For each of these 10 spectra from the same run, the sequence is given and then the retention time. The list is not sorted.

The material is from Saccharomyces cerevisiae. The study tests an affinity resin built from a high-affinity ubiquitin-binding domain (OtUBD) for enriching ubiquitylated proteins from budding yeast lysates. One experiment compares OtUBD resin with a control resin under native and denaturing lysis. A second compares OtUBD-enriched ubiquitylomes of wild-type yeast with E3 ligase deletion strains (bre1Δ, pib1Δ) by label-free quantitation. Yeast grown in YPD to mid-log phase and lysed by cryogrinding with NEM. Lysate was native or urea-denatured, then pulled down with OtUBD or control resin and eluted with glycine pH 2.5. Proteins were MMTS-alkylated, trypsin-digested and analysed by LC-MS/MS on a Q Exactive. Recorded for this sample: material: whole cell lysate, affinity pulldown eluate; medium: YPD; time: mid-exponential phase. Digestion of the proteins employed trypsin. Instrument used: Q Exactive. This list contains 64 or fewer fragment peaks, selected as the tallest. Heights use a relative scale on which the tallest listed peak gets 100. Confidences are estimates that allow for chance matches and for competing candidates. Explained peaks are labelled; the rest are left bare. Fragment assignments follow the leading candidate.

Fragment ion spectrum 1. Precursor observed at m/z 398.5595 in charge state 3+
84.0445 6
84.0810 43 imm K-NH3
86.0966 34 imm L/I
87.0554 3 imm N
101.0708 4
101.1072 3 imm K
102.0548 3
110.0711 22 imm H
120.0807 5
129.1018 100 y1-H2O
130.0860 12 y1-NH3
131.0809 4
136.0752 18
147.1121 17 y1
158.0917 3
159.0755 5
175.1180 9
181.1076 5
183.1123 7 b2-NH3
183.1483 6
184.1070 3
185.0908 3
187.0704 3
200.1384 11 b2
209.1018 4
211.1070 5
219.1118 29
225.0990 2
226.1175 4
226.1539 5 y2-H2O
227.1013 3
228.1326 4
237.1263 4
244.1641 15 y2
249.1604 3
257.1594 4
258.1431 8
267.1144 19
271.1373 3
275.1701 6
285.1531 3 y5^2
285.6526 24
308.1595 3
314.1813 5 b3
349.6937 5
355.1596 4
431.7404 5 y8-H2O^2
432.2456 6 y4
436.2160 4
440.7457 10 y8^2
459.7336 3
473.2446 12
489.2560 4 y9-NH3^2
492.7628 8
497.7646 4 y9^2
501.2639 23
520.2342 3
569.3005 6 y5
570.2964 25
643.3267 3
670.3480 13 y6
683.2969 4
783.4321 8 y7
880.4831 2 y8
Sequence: AKNPLTHSTPK
Probability: 0.99
Not ruled out: none in contention
tR = 27.8 min

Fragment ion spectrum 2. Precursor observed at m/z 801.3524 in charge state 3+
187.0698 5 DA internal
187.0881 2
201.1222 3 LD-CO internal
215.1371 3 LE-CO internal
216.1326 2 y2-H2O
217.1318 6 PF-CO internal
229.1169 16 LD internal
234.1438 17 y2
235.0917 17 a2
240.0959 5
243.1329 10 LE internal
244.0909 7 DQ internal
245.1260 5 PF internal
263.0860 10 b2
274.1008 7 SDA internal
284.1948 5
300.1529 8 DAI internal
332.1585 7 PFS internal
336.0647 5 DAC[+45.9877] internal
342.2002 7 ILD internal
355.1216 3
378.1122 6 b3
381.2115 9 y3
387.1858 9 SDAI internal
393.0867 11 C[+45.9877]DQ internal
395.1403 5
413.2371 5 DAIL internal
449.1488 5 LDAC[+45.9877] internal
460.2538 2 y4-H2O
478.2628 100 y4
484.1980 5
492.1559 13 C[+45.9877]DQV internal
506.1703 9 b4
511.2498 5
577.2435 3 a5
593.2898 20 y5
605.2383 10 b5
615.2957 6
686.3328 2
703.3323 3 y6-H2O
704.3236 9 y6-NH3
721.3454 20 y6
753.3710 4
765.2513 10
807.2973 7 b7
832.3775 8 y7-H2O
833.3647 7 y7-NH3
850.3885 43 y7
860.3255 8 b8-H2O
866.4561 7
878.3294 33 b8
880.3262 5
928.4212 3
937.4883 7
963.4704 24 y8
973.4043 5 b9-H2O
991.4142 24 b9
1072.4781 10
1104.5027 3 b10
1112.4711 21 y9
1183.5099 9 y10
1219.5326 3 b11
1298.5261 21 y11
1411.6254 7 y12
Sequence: IC[+45.9877]DQVSDAILDAC[+45.9877]LEQDPFSK
Probability: 0.99
Not ruled out: none in contention
tR = 170.3 min

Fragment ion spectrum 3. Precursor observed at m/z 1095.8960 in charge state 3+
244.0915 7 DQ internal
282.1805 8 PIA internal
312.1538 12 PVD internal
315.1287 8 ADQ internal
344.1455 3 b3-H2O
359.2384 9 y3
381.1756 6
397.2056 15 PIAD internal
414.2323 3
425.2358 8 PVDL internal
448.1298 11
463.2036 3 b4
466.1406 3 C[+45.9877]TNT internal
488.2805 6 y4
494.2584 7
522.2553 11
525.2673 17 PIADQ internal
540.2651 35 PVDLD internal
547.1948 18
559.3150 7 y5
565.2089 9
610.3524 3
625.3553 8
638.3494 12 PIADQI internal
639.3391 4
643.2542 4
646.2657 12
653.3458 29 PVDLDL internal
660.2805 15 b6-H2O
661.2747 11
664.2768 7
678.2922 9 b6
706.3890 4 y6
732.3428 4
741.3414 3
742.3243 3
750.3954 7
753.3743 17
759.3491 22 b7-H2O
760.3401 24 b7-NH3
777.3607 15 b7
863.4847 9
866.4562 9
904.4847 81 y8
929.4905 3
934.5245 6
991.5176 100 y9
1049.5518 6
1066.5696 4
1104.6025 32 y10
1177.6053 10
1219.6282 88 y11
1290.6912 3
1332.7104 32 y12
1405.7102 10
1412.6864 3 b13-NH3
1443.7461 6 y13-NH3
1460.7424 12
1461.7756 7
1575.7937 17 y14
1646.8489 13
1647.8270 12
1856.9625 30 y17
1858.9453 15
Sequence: IVC[+45.9877]TNTVPVDLDLPIADQIDISPTFAEAIR
Probability: 0.99
Not ruled out: none in contention
tR = 165.7 min

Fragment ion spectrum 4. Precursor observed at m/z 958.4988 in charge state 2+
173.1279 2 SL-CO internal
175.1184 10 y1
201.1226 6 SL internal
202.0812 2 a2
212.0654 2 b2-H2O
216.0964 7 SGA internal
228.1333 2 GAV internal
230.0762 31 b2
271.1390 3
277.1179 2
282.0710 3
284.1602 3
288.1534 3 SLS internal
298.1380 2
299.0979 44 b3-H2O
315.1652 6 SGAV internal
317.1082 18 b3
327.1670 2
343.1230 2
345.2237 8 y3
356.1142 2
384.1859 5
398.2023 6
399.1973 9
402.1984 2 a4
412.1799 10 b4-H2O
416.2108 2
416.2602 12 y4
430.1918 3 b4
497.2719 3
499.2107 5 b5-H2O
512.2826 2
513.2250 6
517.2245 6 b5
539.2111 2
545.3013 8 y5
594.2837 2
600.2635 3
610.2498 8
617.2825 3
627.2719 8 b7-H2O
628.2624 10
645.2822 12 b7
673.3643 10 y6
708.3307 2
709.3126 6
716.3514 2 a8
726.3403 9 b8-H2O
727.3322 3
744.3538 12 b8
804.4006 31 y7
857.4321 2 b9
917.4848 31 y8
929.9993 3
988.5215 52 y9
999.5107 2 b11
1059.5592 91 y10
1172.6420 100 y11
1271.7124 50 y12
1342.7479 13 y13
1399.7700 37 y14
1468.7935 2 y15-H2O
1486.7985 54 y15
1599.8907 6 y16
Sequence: NDSLSGAVIAAIMQEAGLR
Probability: 0.99
Not ruled out: none in contention
tR = 167.5 min

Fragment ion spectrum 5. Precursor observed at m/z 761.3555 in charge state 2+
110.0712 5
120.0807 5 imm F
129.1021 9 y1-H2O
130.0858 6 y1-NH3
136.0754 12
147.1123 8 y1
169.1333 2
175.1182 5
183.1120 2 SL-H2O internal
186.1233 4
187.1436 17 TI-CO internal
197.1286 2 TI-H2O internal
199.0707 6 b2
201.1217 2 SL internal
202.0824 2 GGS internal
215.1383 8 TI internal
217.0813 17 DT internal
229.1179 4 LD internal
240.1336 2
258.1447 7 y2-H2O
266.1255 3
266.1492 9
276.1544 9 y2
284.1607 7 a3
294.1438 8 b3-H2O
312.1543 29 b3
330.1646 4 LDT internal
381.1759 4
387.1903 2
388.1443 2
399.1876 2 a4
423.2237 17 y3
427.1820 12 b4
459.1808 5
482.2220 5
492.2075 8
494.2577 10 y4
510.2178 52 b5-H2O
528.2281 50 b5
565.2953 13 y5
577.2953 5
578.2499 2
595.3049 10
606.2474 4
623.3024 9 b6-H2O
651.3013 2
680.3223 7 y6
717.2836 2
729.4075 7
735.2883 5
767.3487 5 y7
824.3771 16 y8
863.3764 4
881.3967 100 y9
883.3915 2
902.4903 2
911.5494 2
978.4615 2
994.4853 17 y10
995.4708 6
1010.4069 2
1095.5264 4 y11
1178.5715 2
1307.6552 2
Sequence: [-17.0265]-QSLDTIGGSDAAFEK
Probability: 0.99
Not ruled out: none in contention
tR = 106.2 min

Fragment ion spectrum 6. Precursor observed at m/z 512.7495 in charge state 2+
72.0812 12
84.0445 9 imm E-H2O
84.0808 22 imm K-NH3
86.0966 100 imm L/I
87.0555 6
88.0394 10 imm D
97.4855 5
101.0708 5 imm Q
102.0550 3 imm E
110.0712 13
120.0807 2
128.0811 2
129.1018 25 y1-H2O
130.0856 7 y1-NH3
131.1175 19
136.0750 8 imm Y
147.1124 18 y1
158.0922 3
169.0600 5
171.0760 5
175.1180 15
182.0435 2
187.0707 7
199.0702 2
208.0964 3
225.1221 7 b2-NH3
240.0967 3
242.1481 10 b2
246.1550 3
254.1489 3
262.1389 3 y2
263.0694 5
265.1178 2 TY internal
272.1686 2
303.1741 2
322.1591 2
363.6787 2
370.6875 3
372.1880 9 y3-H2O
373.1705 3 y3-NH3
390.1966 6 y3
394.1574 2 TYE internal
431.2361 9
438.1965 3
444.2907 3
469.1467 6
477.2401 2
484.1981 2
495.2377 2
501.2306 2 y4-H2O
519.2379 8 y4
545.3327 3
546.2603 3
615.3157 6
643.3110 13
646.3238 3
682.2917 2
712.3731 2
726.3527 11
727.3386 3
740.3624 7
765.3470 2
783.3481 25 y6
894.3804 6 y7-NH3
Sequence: LQTYEQDK
Probability: 0.99
Not ruled out: none in contention
tR = 31.1 min

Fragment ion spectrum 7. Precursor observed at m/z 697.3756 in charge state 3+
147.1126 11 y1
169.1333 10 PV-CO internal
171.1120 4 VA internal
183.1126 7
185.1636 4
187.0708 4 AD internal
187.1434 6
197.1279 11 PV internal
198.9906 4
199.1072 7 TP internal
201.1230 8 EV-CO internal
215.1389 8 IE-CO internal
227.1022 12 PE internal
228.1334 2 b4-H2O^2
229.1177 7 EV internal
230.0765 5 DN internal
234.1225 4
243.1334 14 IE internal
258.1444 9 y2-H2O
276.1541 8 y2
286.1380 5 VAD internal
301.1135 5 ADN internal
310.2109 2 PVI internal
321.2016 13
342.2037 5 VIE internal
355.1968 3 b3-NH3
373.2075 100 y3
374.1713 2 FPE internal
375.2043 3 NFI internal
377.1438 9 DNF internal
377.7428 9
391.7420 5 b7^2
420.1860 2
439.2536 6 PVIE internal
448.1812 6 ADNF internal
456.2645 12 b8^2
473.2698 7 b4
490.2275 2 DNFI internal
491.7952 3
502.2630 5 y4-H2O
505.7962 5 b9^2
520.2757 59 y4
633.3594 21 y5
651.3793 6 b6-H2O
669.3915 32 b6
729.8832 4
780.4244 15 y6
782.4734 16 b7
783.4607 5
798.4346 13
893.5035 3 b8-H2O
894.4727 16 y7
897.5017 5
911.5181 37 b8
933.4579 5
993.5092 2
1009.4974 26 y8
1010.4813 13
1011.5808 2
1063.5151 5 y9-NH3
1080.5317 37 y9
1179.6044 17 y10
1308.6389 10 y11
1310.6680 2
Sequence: KKDTPVIEVADNFIFPEK
Probability: 0.99
Not ruled out: none in contention
tR = 136.4 min

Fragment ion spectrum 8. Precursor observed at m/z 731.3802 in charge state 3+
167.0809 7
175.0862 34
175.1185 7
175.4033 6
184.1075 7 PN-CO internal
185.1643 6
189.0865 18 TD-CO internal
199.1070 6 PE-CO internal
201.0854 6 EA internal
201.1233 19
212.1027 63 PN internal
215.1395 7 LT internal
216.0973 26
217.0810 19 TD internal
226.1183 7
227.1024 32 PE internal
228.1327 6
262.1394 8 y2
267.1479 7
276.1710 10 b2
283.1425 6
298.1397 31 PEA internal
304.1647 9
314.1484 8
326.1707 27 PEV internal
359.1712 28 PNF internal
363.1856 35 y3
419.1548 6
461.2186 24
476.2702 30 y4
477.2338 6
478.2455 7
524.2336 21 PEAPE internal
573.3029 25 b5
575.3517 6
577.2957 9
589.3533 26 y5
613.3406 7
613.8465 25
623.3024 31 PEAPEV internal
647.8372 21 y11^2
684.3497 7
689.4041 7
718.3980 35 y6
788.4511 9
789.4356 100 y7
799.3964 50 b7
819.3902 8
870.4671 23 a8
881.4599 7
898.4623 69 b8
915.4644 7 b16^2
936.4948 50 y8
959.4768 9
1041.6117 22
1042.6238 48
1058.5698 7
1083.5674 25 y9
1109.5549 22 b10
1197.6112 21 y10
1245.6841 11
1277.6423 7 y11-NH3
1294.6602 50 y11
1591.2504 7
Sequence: KFPEAPEVPNFFAEILTDK
Probability: 0.99
Not ruled out: none in contention
tR = 163.0 min

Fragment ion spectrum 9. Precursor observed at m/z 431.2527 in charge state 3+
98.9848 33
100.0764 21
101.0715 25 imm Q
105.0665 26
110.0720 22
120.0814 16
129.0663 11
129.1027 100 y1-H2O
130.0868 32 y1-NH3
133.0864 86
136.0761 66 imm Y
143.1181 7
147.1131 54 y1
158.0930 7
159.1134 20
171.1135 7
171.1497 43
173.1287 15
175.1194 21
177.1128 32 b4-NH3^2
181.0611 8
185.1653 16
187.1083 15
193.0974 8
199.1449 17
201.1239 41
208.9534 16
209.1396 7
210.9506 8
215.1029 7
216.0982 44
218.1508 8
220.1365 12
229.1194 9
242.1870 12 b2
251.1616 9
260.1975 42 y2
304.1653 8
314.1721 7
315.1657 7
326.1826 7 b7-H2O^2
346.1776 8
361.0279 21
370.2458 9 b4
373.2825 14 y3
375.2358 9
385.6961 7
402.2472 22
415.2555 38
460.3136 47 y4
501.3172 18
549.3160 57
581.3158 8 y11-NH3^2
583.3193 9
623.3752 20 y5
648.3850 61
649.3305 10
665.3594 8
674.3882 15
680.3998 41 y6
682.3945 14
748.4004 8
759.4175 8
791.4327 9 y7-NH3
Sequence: LKGANQGYSLLK
Probability: 0.90
Not ruled out: none in contention
tR = 64.6 min

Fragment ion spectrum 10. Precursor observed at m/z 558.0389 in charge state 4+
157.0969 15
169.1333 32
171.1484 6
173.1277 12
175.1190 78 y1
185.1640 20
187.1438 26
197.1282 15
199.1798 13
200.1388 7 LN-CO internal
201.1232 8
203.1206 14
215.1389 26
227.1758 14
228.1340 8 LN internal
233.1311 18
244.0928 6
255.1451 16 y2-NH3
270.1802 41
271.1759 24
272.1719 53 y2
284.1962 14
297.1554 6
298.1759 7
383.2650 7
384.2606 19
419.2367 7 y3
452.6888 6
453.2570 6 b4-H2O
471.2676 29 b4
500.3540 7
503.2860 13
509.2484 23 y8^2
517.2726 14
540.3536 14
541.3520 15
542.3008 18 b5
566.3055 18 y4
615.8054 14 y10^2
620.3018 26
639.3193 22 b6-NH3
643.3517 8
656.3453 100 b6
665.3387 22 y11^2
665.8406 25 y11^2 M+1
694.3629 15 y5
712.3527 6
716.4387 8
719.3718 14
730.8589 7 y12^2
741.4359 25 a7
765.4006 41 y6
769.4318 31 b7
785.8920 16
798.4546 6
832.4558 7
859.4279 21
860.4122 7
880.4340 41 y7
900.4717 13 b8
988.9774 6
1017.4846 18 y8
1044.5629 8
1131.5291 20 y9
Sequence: RLNSANLMVVNHDAQFFPR
Probability: 0.99
Not ruled out: none in contention
tR = 111.0 min